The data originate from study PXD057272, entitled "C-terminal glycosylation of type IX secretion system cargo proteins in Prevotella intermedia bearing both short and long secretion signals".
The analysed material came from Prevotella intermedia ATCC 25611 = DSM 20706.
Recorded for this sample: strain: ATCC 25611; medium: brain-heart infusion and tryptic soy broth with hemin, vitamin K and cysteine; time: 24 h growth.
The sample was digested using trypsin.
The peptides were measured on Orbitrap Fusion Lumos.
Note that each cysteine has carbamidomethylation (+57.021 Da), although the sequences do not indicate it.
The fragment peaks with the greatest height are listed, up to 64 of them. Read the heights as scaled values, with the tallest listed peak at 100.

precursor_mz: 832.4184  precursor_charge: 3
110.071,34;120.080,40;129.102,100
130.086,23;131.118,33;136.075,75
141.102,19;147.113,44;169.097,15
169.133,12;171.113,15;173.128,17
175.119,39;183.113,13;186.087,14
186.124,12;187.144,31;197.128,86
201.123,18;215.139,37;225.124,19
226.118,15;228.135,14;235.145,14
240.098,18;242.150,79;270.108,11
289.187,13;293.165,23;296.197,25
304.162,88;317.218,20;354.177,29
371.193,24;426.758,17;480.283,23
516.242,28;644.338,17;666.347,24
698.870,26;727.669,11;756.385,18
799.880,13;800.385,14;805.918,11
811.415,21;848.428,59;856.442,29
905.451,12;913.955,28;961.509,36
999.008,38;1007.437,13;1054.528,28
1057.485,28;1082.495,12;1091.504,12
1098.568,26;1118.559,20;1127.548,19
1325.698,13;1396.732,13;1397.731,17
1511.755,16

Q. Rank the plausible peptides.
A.
* LQEQGLDTVDANLHLGFKPDER [0.99]

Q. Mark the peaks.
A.
  110.071 imm H
  120.080 imm F
  171.113 internal GL
  173.128 internal TV-CO
  175.119 y(1)+
  183.113 internal TV-H2O
  186.087 internal QG
  201.123 internal TV
  225.124 b(2)-NH3+
  228.135 internal NL
  242.150 b(2)+
  304.162 y(2)+
  371.193 b(3)+
  516.242 y(4)+
  644.338 y(5)+
  698.870 y(12)++
  756.385 y(13)++
  805.918 y(14)++
  848.428 y(7)+
  856.442 y(15)++
  913.955 y(16)++
  961.509 y(8)+
  999.008 y(18)++
  1054.528 y(19)-NH3++
  1082.495 b(10)-NH3+
  1098.568 y(9)+
  1118.559 y(20)-H2O++
  1325.698 y(11)+
  1396.732 y(12)+
  1397.731 y(12)+ iso1
  1511.755 y(13)+